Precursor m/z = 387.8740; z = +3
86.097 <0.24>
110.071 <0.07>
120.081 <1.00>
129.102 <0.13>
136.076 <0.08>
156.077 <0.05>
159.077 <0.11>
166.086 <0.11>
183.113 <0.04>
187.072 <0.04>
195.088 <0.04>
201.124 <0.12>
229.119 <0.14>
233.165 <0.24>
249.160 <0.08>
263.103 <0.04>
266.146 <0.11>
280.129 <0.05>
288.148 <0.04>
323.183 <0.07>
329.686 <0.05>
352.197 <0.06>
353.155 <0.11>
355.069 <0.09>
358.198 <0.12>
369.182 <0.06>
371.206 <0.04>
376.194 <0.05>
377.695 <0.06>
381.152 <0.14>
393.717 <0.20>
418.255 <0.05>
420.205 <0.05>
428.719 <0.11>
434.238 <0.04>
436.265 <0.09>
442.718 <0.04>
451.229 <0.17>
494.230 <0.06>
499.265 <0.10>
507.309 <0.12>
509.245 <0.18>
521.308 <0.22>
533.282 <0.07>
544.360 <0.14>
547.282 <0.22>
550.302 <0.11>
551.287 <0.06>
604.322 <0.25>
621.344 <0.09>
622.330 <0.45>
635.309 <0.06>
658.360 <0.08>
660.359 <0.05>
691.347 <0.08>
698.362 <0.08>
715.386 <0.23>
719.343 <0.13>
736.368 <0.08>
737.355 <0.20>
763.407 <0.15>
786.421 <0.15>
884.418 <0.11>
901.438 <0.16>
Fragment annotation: y1 +F 166.086, y2 +N 280.129, y4 +KL 521.308, y5 +H 658.360, y5++ 329.686, y6 +G 715.386, y6++ 358.198, y7 +A 786.421, y7++ 393.717, y8++ +D 451.229, y2-NH3 263.103, y6-NH3 698.362, y8-NH3 884.418, y8-NH3++ 442.718, y9-NH3++ 499.265, a2 233.165, internal-DA-CO 159.077, internal-DA 187.072, internal-GH 195.088, internal-LD-CO 201.124, internal-LD 229.119, internal-GHK 323.183, internal-DAGH 381.152, internal-GHKL 436.265, imm L/I 86.097, imm H 110.071, imm F 120.081
Shortlist:
1. FLDAGHKLNF (prob. 99%)
Elemental formula: C55H80N14O14
Monoisotopic mass: 1160.5978 Da
Precursor mass error: +2.0 ppm
Bond coverage: 7 of 9
Taxon: Mus musculus
Neutral mass: 1160.600 Da
Peptide ends: one end was not made by the enzyme
Residues the ladder does not order: F1-L2, K7-L8

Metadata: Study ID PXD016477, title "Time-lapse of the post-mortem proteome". Sample origin: Mus musculus. The sample: strain: CBB6F1; material: mandible (dentary); genotype: wild type; treatment: post-mortem at 21 °C; time: 24 h post-mortem. Digestion: trypsin. MS/MS acquired on Q Exactive.